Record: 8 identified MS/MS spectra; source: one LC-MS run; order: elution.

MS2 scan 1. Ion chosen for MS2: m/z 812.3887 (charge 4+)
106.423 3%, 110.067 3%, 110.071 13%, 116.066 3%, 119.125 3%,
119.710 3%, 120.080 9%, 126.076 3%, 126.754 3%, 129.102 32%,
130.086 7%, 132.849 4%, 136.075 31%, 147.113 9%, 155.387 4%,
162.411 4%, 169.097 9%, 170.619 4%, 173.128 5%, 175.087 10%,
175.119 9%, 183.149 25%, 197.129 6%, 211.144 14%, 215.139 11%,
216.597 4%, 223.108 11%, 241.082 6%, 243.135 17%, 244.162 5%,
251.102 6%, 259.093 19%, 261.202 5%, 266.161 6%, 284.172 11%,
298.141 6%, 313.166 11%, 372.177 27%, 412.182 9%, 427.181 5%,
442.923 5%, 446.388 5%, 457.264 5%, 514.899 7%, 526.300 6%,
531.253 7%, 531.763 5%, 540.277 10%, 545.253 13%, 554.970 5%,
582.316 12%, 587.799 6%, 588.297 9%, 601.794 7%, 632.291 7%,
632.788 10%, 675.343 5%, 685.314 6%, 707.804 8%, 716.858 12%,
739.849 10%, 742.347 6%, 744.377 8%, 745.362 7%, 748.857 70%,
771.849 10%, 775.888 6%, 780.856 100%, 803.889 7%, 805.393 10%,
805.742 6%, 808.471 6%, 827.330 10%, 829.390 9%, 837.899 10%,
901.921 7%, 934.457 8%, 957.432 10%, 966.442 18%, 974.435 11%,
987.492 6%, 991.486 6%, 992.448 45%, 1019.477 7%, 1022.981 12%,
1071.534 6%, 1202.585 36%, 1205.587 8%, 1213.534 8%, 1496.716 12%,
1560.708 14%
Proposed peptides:
1. YSWKPEGGSPIIEEIPAEEM[Oxidation]DKAM[Oxidation]ELHK | 0.90
PTMs: oxidation on M20 and oxidation on M24
Explained intensity: 58%
Cleavages seen: 13 of 27
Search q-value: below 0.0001
Observed mass: 3245.526 Da
Residues the ladder does not order: Y1-S2, W3-S9, E14-I15, P16-E18, E19-M20, D21-K22, A23-M24, E25-L26
Fragment ions: 147.113: y1; 284.172: y2; 526.300: y4; 744.377: y6; 987.492: y8; 632.291: y10²⁺; 1560.708: y13; 780.856: y13²⁺; 901.921: y15²⁺; 966.442: y16²⁺; 1022.981: y17²⁺; 251.102: b2; 992.448: b9; 545.253: b10²⁺; 1202.585: b11; 601.794: b11²⁺; 129.102: y1-H2O; 130.086: y1-NH3; 266.161: y2-H2O; 808.471: y7-CH4SO; 1496.716: y13-CH4SO; 748.857: y13-CH4SO²⁺; 771.849: y13-H2O²⁺; 957.432: y16-H2O²⁺; 974.435: b9-H2O; 223.108: a2; 298.141: internal PAE; 372.177: internal IEE; 427.181: internal PAEE; 582.316: internal PIIEE; 110.071: imm H; 136.075: imm Y; 632.788: y10²⁺ isotope

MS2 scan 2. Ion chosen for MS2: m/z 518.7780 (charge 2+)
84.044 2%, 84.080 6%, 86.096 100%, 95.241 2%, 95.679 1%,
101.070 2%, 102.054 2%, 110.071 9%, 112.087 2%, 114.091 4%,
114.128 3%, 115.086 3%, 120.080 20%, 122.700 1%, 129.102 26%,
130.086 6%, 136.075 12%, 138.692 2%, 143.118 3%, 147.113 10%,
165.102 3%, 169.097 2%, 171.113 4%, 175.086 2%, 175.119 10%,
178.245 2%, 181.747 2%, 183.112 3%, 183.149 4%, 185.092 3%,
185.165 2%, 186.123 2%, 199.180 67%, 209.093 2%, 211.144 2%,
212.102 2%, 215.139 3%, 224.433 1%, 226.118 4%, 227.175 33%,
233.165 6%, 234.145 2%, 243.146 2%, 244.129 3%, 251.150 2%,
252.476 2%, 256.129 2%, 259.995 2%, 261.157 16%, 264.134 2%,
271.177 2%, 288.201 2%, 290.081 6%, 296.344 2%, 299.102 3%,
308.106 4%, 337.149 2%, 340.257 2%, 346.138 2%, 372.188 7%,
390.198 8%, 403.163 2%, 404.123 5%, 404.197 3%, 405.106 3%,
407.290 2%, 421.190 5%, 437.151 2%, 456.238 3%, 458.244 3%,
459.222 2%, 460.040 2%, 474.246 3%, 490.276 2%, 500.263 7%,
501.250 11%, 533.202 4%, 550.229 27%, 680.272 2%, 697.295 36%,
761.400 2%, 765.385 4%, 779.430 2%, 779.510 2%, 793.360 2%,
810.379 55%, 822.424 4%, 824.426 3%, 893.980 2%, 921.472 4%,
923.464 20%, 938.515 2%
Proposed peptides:
1. ILLFC[Carbamidomethyl]ENK | 0.99
PTMs: carbamidomethylation on C5
Explained intensity: 71%
Cleavages seen: 7 of 7
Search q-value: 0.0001
Observed mass: 1035.541 Da
Residues the ladder does not order: none
Fragment ions: 147.113: y1; 261.157: y2; 390.198: y3; 550.229: y4; 697.295: y5; 810.379: y6; 923.464: y7; 227.175: b2; 340.257: b3; 129.102: y1-H2O; 130.086: y1-NH3; 243.146: y2-H2O; 244.129: y2-NH3; 372.188: y3-H2O; 533.202: y4-NH3; 680.272: y5-NH3; 793.360: y6-NH3; 199.180: a2; 290.081: internal C[Carbamidomethyl]E; 308.106: internal FC[Carbamidomethyl]; 404.123: internal C[Carbamidomethyl]EN; 421.190: internal LFC[Carbamidomethyl]; 437.151: internal FC[Carbamidomethyl]E; 84.044: imm E-H2O; 84.080: imm K-NH3; 86.096: imm L/I; 102.054: imm E; 120.080: imm F

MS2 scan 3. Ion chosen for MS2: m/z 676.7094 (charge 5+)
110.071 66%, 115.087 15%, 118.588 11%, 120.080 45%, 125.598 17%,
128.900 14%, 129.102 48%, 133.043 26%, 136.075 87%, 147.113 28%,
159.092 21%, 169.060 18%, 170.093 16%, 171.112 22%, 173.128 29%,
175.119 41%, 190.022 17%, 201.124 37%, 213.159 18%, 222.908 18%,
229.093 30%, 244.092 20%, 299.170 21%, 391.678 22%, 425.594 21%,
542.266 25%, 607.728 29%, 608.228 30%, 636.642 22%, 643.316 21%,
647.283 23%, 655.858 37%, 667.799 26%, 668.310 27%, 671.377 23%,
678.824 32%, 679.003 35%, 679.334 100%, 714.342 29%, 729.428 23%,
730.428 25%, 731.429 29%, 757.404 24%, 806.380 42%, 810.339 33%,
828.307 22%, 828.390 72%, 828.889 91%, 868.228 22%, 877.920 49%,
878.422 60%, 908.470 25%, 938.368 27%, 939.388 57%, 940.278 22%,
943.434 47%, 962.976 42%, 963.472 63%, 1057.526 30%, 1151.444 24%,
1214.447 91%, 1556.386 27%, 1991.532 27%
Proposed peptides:
1. M[Oxidation]EVRDYEC[Carbamidomethyl]DIQGIVNNAHYLHYTEHTR | 0.99
PTMs: oxidation on M1 and carbamidomethylation on C8
Explained intensity: 50%
Cleavages seen: 14 of 26
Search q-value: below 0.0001
Observed mass: 3378.511 Da
Residues the ladder does not order: M1-D5, C8-D9, I10-Q11, G12-I13, H18-L20, E24-T26
Fragment ions: 175.119: y1; 542.266: y4; 643.316: y5; 806.380: y6; 943.434: y7; 678.824: y10²⁺; 714.342: y11²⁺; 828.390: y13²⁺; 877.920: y14²⁺; 962.976: y16²⁺; 647.283: b5; 810.339: b6; 939.388: b7; 1214.447: b9; 607.728: b9²⁺; 299.170: internal IQG; 110.071: imm H; 133.043: imm C(cam); 136.075: imm Y; 608.228: b9²⁺ isotope; 828.889: y13²⁺ isotope; 878.422: y14²⁺ isotope; 963.472: y16²⁺ isotope

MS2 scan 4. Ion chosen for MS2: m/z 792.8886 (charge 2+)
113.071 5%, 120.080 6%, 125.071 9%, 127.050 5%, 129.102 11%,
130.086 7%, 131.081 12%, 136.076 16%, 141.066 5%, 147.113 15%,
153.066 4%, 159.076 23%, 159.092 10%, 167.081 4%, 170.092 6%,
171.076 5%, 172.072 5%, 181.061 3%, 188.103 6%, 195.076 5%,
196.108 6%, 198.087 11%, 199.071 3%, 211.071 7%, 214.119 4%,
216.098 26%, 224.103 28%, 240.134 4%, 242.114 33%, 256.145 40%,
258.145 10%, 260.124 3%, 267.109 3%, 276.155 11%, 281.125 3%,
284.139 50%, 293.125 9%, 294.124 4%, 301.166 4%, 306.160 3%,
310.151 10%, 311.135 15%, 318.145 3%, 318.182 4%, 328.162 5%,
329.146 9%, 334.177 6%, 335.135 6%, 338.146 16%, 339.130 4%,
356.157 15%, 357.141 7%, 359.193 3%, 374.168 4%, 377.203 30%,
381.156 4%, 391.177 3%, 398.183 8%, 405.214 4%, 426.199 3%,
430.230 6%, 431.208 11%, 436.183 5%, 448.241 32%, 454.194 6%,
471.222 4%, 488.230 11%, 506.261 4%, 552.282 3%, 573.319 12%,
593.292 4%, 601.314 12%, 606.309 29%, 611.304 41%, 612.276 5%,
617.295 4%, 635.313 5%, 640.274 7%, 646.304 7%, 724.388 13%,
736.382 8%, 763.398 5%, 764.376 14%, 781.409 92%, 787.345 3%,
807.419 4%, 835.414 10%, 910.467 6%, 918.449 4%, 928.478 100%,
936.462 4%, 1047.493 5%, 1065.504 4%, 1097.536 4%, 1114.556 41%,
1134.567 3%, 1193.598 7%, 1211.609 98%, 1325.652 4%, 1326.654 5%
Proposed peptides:
1. GTTNPWFGLYATEK | 0.99
PTMs: none
Explained intensity: 76%
Cleavages seen: 13 of 13
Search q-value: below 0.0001
Observed mass: 1583.763 Da
Residues the ladder does not order: none
Fragment ions: 147.113: y1; 276.155: y2; 377.203: y3; 448.241: y4; 611.304: y5; 724.388: y6; 781.409: y7; 928.478: y8; 1114.556: y9; 1211.609: y10; 606.309: y10²⁺; 1325.652: y11; 764.376: y13²⁺; 159.076: b2; 260.124: b3; 374.168: b4; 471.222: b5; 129.102: y1-H2O; 130.086: y1-NH3; 258.145: y2-H2O; 359.193: y3-H2O; 430.230: y4-H2O; 593.292: y5-H2O; 763.398: y7-H2O; 910.467: y8-H2O; 1097.536: y9-NH3; 1193.598: y10-H2O; 141.066: b2-H2O; 242.114: b3-H2O; 356.157: b4-H2O; 357.141: b4-NH3; 454.194: b5-NH3; 640.274: b6-NH3; 787.345: b7-NH3; 131.081: a2; 188.103: internal TN-CO; 198.087: internal TN-H2O; 216.098: internal TN; 256.145: internal PW-CO; 284.139: internal PW; 318.182: internal FGL; 334.177: internal GLY; 391.177: internal WFG; 398.183: internal NPW; 405.214: internal GLYA; 431.208: internal PWF; 488.230: internal PWFG; 601.314: internal PWFGL; 120.080: imm F; 136.076: imm Y; 159.092: imm W; 1326.654: y11 isotope

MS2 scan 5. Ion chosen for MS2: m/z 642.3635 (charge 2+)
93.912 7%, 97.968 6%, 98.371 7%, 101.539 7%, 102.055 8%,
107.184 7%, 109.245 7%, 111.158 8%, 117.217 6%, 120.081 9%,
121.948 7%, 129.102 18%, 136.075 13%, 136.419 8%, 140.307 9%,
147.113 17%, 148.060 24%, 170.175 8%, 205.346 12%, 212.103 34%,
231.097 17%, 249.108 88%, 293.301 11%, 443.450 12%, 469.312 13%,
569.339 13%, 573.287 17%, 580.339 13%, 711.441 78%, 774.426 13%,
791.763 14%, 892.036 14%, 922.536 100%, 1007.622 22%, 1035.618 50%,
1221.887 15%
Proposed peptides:
1. KGLGLELPNITE | 0.90
PTMs: none
Explained intensity: 65%
Cleavages seen: 5 of 11
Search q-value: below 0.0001
Observed mass: 1282.712 Da
Residues the ladder does not order: K1-L5, E6-L7, P8-N9
Fragment ions: 148.060: y1; 249.108: y2; 573.287: y5; 469.312: b5; 711.441: b7; 922.536: b9; 1035.618: b10; 231.097: y2-H2O; 580.339: b6-H2O; 1007.622: a10; 212.103: internal PN; 102.055: imm E

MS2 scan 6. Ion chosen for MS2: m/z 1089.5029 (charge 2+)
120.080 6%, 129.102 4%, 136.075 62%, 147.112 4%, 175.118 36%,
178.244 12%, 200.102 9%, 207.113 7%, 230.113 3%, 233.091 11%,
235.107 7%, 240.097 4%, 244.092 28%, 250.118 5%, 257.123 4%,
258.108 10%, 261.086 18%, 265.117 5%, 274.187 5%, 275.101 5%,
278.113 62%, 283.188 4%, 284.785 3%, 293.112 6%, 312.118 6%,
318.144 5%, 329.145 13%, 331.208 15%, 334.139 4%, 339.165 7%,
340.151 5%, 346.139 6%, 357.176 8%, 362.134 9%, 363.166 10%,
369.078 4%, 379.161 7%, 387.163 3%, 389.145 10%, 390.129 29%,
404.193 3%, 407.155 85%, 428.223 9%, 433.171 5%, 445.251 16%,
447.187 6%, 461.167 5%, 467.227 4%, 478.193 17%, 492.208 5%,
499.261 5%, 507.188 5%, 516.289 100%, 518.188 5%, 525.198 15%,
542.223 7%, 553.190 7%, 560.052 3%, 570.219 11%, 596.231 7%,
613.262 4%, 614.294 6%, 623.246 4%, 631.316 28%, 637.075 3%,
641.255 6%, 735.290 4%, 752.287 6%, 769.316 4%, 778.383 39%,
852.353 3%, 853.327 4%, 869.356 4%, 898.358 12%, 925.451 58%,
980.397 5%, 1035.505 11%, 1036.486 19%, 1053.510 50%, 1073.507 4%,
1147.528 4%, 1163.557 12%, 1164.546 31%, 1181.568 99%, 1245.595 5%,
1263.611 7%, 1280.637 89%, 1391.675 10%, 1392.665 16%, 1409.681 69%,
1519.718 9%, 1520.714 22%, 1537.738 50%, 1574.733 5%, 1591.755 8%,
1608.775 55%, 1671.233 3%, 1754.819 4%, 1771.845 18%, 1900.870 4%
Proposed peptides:
1. YNEYAQEVQQFFDANGVR | 0.99
PTMs: none
Explained intensity: 89%
Cleavages seen: 16 of 17
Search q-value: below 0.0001
Observed mass: 2176.991 Da
Residues the ladder does not order: Y1-N2
Fragment ions: 175.118: y1; 274.187: y2; 331.208: y3; 445.251: y4; 516.289: y5; 631.316: y6; 778.383: y7; 925.451: y8; 1053.510: y9; 1181.568: y10; 1280.637: y11; 1409.681: y12; 1537.738: y13; 1608.775: y14; 1771.845: y15; 1900.870: y16; 278.113: b2; 407.155: b3; 570.219: b4; 641.255: b5; 769.316: b6; 898.358: b7; 428.223: y4-NH3; 499.261: y5-NH3; 614.294: y6-NH3; 1035.505: y9-H2O; 1036.486: y9-NH3; 1163.557: y10-H2O; 1164.546: y10-NH3; 1263.611: y11-NH3; 1391.675: y12-H2O; 1392.665: y12-NH3; 1519.718: y13-H2O; 1520.714: y13-NH3; 1591.755: y14-NH3; 1754.819: y15-NH3; 261.086: b2-NH3; 389.145: b3-H2O; 390.129: b3-NH3; 553.190: b4-NH3; 623.246: b5-H2O; 752.287: b6-NH3; 980.397: b8-NH3; 250.118: a2; 379.161: a3; 542.223: a4; 613.262: a5; 200.102: internal AQ; 207.113: internal YA-CO; 230.113: internal QE-CO; 235.107: internal YA; 240.097: internal QE-H2O; 244.092: internal NE; 257.123: internal QQ; 258.108: internal QE; 265.117: internal EY-CO; 275.101: internal EY-H2O; 293.112: internal EY; 329.145: internal AQE; 334.139: internal FDA; 339.165: internal QEV-H2O; 357.176: internal QEV; 363.166: internal YAQ; 404.193: internal QQF; 478.193: internal NEYA; 492.208: internal EYAQ; 120.080: imm F; 136.075: imm Y

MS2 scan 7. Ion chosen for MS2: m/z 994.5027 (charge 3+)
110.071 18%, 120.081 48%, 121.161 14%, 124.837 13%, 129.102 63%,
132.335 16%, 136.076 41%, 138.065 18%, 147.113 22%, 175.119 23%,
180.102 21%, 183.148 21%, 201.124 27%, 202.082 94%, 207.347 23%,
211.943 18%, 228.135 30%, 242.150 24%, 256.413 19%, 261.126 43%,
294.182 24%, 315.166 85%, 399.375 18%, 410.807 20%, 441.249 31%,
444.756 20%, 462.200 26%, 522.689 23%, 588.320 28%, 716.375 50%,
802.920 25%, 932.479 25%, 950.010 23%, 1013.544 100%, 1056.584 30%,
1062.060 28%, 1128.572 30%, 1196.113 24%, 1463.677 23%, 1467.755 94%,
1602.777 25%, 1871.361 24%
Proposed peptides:
1. SNLM[Oxidation]LQGVIDNANKPIEDPTVQFFFK | 0.90
PTMs: oxidation on M4
Explained intensity: 60%
Cleavages seen: 11 of 25
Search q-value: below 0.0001
Observed mass: 2980.486 Da
Residues the ladder does not order: S1-N2, L5-K14, P15-E17, P19-V21
Fragment ions: 147.113: y1; 294.182: y2; 441.249: y3; 588.320: y4; 716.375: y5; 1013.544: y8; 1128.572: y9; 1467.755: y12; 202.082: b2; 315.166: b3; 462.200: b4; 129.102: y1-H2O; 201.124: internal TV; 228.135: internal NL; 242.150: internal LQ; 261.126: internal LM[Oxidation]; 120.081: imm F

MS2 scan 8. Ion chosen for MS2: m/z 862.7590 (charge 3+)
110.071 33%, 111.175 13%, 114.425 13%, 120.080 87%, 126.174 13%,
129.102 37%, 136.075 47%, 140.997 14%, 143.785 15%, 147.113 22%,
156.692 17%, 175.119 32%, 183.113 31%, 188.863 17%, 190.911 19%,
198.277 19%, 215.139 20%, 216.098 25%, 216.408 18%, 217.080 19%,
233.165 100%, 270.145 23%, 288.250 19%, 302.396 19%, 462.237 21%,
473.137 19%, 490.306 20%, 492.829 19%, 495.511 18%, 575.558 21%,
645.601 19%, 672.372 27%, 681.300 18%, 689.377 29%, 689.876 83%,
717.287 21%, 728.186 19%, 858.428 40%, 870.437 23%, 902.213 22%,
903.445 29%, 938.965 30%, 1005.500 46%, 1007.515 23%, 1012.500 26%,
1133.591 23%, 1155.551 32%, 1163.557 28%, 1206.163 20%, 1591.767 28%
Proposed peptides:
1. FISSQFATLDDIDKFADEISPAR | 0.90
PTMs: none
Explained intensity: 38%
Cleavages seen: 10 of 22
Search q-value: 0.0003
Observed mass: 2585.255 Da
Residues the ladder does not order: F1-I2, S3-Q5, T8-L9, D10-D13, A16-D17, E18-A22
Fragment ions: 175.119: y1; 672.372: y6; 858.428: y8; 1005.500: y9; 1133.591: y10; 1591.767: y14; 903.445: y16²⁺; 938.965: y17²⁺; 1012.500: y18²⁺; 1163.557: y21²⁺; 233.165: a2; 462.237: internal DKFA; 120.080: imm F

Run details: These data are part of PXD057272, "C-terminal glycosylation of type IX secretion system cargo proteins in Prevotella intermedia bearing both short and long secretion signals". Taxon: Prevotella intermedia ATCC 25611 = DSM 20706. The sample: strain: ATCC 25611; medium: brain-heart infusion and tryptic soy broth with hemin, vitamin K and cysteine; time: 24 h growth. Digestion was done with trypsin. Acquisition was done on Orbitrap Fusion Lumos.